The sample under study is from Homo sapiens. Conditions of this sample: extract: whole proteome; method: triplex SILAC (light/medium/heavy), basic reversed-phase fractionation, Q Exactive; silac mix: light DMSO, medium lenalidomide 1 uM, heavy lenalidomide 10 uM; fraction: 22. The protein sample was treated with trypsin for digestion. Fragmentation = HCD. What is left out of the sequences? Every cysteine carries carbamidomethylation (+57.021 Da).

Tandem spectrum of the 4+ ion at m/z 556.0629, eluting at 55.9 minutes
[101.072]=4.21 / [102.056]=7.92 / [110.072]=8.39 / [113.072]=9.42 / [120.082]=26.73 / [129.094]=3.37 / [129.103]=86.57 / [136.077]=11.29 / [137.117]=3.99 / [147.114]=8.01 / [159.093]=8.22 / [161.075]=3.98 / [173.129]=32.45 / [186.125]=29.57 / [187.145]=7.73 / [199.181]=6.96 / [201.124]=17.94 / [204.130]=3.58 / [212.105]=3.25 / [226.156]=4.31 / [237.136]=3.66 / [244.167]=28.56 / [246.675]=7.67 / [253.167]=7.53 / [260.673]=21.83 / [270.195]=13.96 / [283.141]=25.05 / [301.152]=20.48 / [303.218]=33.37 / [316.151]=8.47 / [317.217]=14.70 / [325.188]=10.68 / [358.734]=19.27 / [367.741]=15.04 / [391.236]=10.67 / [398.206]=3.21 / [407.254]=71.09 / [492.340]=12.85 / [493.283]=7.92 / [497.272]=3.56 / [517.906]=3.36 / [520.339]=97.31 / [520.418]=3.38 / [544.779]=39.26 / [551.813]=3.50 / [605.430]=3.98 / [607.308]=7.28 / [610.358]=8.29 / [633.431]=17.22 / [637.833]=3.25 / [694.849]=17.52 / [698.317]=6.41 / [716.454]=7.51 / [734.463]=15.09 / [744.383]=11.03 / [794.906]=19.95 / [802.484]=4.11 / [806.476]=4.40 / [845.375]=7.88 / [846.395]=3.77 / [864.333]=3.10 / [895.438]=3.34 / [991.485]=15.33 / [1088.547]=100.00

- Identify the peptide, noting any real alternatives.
  * LRHIITVDGKPPTWSEFPK | confident, 99%

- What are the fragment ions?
  imm E: 102.056
imm H: 110.072
imm F: 120.082
y1-H2O: 129.103
y1: 147.114
imm W: 159.093
int. TV-CO: 173.129
int. GK: 186.125
int. TV: 201.124
b3²⁺: 204.130
y2-H2O: 226.156
y2: 244.167
b2-NH3: 253.167
b4²⁺: 260.673
b2: 270.195
int. DGK: 301.152
int. TVD: 316.151
b5²⁺: 317.217
b6-H2O²⁺: 358.734
b6²⁺: 367.741
y3: 391.236
int. DGKP: 398.206
b3: 407.254
a4: 492.340
b4: 520.339
y9²⁺: 544.779
precursor-NH3⁴⁺: 551.813
a5: 605.430
y5: 607.308
b5: 633.431
y12²⁺: 694.849
int. PPTWSE: 698.317
b6-H2O: 716.454
b6: 734.463
y13²⁺: 744.383
y14²⁺: 794.906
y8: 991.485
y9: 1088.547